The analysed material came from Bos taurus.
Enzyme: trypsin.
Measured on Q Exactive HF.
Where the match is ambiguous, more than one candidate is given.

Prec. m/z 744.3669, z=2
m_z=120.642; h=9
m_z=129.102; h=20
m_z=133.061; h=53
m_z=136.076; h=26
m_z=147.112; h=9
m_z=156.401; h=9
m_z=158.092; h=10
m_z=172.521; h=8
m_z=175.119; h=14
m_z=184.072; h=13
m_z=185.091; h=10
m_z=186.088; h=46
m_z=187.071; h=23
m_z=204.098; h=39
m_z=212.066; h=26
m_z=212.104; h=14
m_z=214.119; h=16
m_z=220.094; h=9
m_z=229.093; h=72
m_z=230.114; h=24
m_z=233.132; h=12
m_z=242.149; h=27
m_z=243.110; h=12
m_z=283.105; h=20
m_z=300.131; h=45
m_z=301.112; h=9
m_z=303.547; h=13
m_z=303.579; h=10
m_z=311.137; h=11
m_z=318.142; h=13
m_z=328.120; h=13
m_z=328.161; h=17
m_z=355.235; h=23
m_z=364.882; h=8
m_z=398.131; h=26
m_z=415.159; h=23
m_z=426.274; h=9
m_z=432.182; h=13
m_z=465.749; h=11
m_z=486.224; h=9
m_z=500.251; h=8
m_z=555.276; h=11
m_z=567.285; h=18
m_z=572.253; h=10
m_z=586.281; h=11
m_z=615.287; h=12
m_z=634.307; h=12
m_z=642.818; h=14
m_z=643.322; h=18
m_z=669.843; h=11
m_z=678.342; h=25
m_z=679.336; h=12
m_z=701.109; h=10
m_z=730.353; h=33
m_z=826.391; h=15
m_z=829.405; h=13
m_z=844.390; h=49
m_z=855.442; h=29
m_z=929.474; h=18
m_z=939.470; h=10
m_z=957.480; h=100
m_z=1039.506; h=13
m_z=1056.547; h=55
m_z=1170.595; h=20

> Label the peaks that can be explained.
y(1)	133.061
y(2)	204.098
y(3)	318.142
y(4)	432.182
b(3)	230.114
b(6)	567.285
b(7)	730.353
b(8)	844.390
b(9)	957.480
b(10)	1056.547
b(11)	1170.595
b(12)^2	642.818
b(13)^2	678.342
y(2)-H2O	186.088
y(2)-NH3	187.071
y(3)-H2O	300.131
y(3)-NH3	301.112
y(4)-NH3	415.159
b(3)-H2O	212.104
b(8)-H2O	826.391
b(9)-H2O	939.470
b(12)-NH3^2	634.307
internal VN	214.119
internal NN	229.093
internal VNN	328.161
imm(Y)	136.076
b(12)^2 13C	643.322

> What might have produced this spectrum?
GATLSHYNIVNNAN (99%)

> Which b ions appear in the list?
b3, b6, b7, b8, b9, b10, b11, b12 and b13.

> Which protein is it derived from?
Medium-chain acyl-CoA ligase ACSF2, mitochondrial (ACSF2, Q17QJ1), residues 272 to 285.

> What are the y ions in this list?
y1, y2, y3 and y4.